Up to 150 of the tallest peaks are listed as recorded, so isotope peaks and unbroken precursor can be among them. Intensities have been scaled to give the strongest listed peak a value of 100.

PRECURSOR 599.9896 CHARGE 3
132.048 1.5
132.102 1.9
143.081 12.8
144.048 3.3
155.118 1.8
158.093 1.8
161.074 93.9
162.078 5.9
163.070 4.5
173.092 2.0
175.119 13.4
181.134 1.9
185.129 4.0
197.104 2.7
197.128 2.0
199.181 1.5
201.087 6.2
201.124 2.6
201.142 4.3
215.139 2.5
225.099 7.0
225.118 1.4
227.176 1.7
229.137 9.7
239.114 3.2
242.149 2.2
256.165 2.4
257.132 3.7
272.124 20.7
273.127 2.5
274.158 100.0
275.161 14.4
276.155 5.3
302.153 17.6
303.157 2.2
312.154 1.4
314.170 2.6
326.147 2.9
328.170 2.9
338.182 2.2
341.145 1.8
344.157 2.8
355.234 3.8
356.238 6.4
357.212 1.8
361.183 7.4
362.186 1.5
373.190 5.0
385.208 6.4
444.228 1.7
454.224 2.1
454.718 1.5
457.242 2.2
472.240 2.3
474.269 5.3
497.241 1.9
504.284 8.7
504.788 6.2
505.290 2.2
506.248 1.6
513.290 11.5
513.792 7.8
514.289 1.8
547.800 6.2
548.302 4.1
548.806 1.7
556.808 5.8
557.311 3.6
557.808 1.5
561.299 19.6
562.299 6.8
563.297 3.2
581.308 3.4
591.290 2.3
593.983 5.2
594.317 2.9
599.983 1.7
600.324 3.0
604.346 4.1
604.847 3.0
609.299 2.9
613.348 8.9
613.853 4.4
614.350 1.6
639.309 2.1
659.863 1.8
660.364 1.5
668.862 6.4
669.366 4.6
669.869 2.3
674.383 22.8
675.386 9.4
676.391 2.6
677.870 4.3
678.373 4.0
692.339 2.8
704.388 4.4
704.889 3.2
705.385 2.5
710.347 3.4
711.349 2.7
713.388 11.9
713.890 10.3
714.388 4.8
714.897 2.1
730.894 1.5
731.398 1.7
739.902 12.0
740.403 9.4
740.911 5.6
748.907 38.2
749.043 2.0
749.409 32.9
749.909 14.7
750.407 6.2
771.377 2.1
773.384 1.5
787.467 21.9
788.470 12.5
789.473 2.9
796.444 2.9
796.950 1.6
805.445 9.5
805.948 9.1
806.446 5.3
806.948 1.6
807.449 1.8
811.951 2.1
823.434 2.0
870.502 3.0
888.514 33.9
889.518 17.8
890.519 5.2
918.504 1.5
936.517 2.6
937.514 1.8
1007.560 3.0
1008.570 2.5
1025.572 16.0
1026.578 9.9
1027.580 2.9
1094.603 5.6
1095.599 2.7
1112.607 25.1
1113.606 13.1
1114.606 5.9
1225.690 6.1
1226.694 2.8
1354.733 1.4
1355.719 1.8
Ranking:
1) (cam)-MLAAELSHTLLSLGER (0.85)
Monoisotopic mass: 1796.9455 Da
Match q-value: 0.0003
Protein match: Myosin light chain alkali (A0A9E7YV02)
Location: 101-116
Observed mass: 1796.947 Da
Order not fixed by the main ion series: G14-E15
Explained peaks:
- 143.081: int AA
- 158.093: y1-NH3
- 161.074: a1
- 162.078: a1 iso1
- 173.092: int AE-CO
- 175.119: y1
- 185.129: int LA
- 197.104: int SH-CO
- 197.128: int TL-H2O
- 199.181: int LL-CO
- 201.087: int AE
- 201.124: int LS
- 215.139: int TL
- 225.099: int SH
- 227.176: int LL
- 239.114: int HT
- 256.165: int LAA
- 272.124: int AAE
- 273.127: int AAE iso1
- 274.158: a2
- 275.161: a2 iso1
- 302.153: b2
- 303.157: b2 iso1
- 314.170: int AEL
- 326.147: int SHT
- 338.182: int LSH
- 344.157: y3-NH3
- 361.183: y3
- 362.186: y3 iso1
- 373.190: b3
- 385.208: int LAAE
- 444.228: b4
- 457.242: y4-NH3
- 474.269: y4
- 497.241: b9-H2O(2+)
- 504.284: y9-H2O(2+)
- 504.788: y9-H2O(2+) iso1
- 505.290: y9-H2O(2+) iso2
- 506.248: b9(2+)
- 513.290: y9(2+)
- 513.792: y9(2+) iso1
- 514.289: y9(2+) iso2
- 547.800: y10-H2O(2+)
- 548.302: y10-H2O(2+) iso1
- 548.806: y10-H2O(2+) iso2
- 556.808: y10(2+)
- 557.311: y10(2+) iso1
- 557.808: y10(2+) iso2
- 561.299: y5
- 562.299: y5 iso1
- 593.983: precursor-H2O(3+)
- 594.317: precursor-H2O(3+) iso1
- 604.346: y11-H2O(2+)
- 604.847: y11-H2O(2+) iso1
- 613.348: y11(2+)
- 613.853: y11(2+) iso1
- 614.350: y11(2+) iso2
- 668.862: y12-H2O(2+)
- 669.366: y12-H2O(2+) iso1
- 669.869: y12-H2O(2+) iso2
- 674.383: y6
- 675.386: y6 iso1
- 676.391: y6 iso2
- 677.870: y12(2+)
- 678.373: y12(2+) iso1
- 704.388: y13-H2O(2+)
- 704.889: y13-H2O(2+) iso1
- 705.385: y13-H2O(2+) iso2
- 713.388: y13(2+)
- 713.890: y13(2+) iso1
- 714.388: y13(2+) iso2
- 739.902: y14-H2O(2+)
- 740.403: y14-H2O(2+) iso1
- 740.911: y14-H2O(2+) iso2
- 748.907: y14(2+)
- 749.409: y14(2+) iso1
- 749.909: y14(2+) iso2
- 750.407: y14(2+) iso3
- 773.384: b7
- 787.467: y7
- 788.470: y7 iso1
- 789.473: y7 iso2
- 796.444: y15-H2O(2+)
- 796.950: y15-H2O(2+) iso1
- 805.445: y15(2+)
- 805.948: y15(2+) iso1
- 806.446: y15(2+) iso2
- 806.948: y15(2+) iso3
- 870.502: y8-H2O
- 888.514: y8
- 889.518: y8 iso1
- 890.519: y8 iso2
- 1007.560: y9-H2O
- 1008.570: y9-H2O iso1
- 1025.572: y9
- 1026.578: y9 iso1
- 1027.580: y9 iso2
- 1094.603: y10-H2O
- 1095.599: y10-H2O iso1
- 1112.607: y10
- 1113.606: y10 iso1
- 1114.606: y10 iso2
- 1225.690: y11
- 1226.694: y11 iso1
- 1354.733: y12

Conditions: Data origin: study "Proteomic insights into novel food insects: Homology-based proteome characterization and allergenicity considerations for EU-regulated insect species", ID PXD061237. Six edible insect species were profiled by nanoflow LC-MS/MS to build homology-based protein databases and detect allergens. The design compares species rather than treatments. Conditions of this sample: material: dried whole insect powder. Digestion was done with trypsin. The instrument in this experiment was Q Exactive HF.